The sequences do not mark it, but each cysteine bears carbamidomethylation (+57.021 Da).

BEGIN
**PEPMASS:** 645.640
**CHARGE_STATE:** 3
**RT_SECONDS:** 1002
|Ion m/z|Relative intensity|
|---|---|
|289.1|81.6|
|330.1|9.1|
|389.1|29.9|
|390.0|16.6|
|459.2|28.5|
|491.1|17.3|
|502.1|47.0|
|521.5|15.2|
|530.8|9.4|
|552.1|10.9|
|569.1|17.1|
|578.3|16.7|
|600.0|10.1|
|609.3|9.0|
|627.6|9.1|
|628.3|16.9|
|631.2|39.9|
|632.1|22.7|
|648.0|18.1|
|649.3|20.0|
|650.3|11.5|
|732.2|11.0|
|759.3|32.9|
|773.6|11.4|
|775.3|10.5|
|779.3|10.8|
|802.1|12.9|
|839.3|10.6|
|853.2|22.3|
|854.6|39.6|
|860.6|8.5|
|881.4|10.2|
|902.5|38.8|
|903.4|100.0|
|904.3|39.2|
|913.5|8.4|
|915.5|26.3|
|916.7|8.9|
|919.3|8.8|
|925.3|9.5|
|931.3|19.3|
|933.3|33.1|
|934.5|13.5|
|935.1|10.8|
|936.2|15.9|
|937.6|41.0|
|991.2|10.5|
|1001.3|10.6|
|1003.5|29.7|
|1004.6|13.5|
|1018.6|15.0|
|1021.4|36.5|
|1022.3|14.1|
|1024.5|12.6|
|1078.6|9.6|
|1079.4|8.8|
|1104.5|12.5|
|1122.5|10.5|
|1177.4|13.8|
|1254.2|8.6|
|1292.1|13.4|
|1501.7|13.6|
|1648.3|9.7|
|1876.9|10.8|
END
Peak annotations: y6 775.3, y7 931.3, z3 389.1, z4 502.1, z5 631.2, z6 759.3, z7 915.5, z16²⁺ 902.5, c2 289.1, c4 491.1, c5 578.3, c6 649.3, c10 1021.4, c11 1177.4, c15²⁺ 839.3, c16²⁺ 903.4, b9²⁺ or y12³⁺ 459.2
Proposed peptide: DRDSSATPSSRQELEEK
Assignment confidence: 99%
Alternative assignments: none close
Modified residues: none | Elemental formula: C76H127N25O34 | Calculated mass: 1933.8977 Da | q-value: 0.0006 | Taxon: Saccharomyces cerevisiae | Measured neutral mass: 1933.898 Da

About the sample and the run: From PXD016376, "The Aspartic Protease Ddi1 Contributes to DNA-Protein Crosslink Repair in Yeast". The sample was obtained from Saccharomyces cerevisiae. Conditions of this sample: material: chromatin fraction. The sample was digested using trypsin. Measured on Orbitrap Fusion (EThcD). Fragment m/z values are accurate only to about 0.5.